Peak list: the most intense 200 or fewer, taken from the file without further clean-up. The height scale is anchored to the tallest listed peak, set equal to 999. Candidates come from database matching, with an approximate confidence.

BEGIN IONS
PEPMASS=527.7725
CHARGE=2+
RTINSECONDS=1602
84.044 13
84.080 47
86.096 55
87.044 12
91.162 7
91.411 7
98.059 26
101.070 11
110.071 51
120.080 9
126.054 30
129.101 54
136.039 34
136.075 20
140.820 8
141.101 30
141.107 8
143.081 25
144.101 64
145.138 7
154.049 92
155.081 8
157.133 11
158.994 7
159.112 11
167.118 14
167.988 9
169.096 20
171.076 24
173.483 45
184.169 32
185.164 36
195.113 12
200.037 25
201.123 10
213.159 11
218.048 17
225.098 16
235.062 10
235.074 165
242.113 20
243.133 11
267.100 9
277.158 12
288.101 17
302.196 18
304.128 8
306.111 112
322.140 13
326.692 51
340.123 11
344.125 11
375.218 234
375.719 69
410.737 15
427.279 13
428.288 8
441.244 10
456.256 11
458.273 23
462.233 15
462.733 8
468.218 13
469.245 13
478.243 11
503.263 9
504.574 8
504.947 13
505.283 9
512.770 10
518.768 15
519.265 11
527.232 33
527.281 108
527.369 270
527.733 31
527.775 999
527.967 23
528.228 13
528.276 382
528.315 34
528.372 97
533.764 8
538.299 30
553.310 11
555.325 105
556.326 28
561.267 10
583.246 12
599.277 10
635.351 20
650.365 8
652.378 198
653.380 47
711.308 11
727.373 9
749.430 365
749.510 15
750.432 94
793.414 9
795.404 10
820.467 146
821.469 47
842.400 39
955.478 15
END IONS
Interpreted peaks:
458.273 y4
555.325 y5
652.378 y6
326.692 y6^2
749.430 y7
375.218 y7^2
820.467 y8
410.737 y8^2
235.074 b2
306.111 b3
441.244 y4-NH3
538.299 y5-NH3
635.351 y6-NH3
171.076 b2-CH4SO
242.113 b3-CH4SO
288.101 b3-H2O
518.768 precursor-H2O^2
527.775 precursor^2
141.101 internal-AP-CO
167.118 internal-PP-CO
169.096 internal-AP
195.113 internal-PP
375.719 y7^2 13C
519.265 precursor-H2O^2 13C
528.276 precursor^2 13C
556.326 y5 13C
653.380 y6 13C
750.432 y7 13C
821.469 y8 13C
Top candidate: SM(+15.99)APPPPRSV
Reliability: near certain
Calculated mass: 1053.5277 Da
Error: +2.6 ppm
Explained intensity: 64%
Backbone bonds with an ion: 5 of 9
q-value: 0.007
Source protein: E3 ubiquitin-protein ligase Hakai (CBLL1, Q75N03)
Protein positions: 268-277
Measured neutral mass: 1053.530 Da
Order taken from the database: S1-M2, P7-V10

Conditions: The specimen is from Homo sapiens. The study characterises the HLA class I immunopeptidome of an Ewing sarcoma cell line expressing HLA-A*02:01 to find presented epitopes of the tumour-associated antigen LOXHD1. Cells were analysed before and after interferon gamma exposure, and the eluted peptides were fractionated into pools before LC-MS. Conditions of this sample: run type: fraction series; strain: SK-N-MC expressing HLA-A*02:01; material: cells; health: Ewing sarcoma; treatment: interferon gamma; dose: 100 IU/mL; time: 24 h; extract: HLA class I peptides (bb7.2 immunoprecipitation); fraction: 1. No protease step here; the peptides were measured undigested. Spectra were acquired by HCD fragmentation; the instrument was Orbitrap Fusion.